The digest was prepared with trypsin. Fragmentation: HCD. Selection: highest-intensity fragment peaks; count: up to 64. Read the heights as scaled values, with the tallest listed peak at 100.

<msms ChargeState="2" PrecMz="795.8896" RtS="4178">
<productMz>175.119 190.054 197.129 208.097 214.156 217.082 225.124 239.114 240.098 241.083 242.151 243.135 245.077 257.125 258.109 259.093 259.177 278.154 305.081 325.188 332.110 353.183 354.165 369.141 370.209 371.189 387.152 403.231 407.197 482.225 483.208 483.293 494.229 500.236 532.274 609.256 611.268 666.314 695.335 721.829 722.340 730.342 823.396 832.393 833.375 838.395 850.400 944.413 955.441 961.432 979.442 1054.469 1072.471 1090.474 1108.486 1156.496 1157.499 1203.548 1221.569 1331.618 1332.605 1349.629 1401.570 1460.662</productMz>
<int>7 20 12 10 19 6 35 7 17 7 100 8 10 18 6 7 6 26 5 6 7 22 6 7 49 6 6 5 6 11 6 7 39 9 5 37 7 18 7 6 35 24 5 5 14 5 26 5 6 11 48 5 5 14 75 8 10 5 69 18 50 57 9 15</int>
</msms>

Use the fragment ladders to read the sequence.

The uncharged mass of the precursor at m/z 795.8896 (2+) is 1589.765 Da.

Starting from water plus a proton (19.018), the y series reads from the C-terminus:
y2 278.154: +259.136 = possibly K + M
y3 407.197: +129.043 = E
y4 494.229: +87.032 = S
y5 609.256: +115.027 = D
y6 722.340: +113.084 = L/I
y7 850.400: +128.060 = Q
y8 979.442: +129.042 = E
y9 1108.486: +129.044 = E
y10 1221.569: +113.083 = L/I
y11 1349.629: +128.060 = Q
From the final y ion to the full peptide (MH+): 241.14 = possibly L/I + Q

From the N-terminus, the b series, with one proton (1.007) as its origin:
b2 242.151: +241.144 = possibly L/I + Q
b3 370.209: +128.058 = Q
b4 483.293: +113.084 = L/I

Together the steps give (241.144 Da)QLEEQLDSE(259.136 Da), with each open stretch written as its mass. L is written for L/I.

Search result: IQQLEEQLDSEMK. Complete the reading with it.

241.144 = IQ (calculated 241.143)
259.136 = MK (calculated 259.135)
Calculated mass 1589.761 Da; observed 1589.765 Da.

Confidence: confident, 99%
Interpreted peaks:
* 278.15 = y2
* 407.20 = y3
* 494.23 = y4
* 609.26 = y5
* 722.34 = y6
* 850.40 = y7
* 979.44 = y8
* 1108.49 = y9
* 1221.57 = y10
* 1349.63 = y11
* 242.15 = b2
* 370.21 = b3
* 483.29 = b4
* 832.39 = y7-H2O
* 833.38 = y7-NH3
* 961.43 = y8-H2O
* 1090.47 = y9-H2O
* 1203.55 = y10-H2O
* 1331.62 = y11-H2O
* 1332.61 = y11-NH3
* 666.31 = y11-H2O++
* 1460.66 = y12-NH3
* 730.34 = y12-H2O++
* 225.12 = b2-NH3
* 353.18 = b3-NH3
* 214.16 = a2
* 217.08 = SE internal
* 240.10 = EQ-H2O internal
* 241.08 = EE-H2O internal
* 243.14 = LE internal
* 257.13 = QQ internal
* 258.11 = EQ internal
* 259.09 = EE internal
* 332.11 = DSE internal
* 369.14 = EEQ-H2O internal
* 387.15 = EEQ internal
* 500.24 = QLEE internal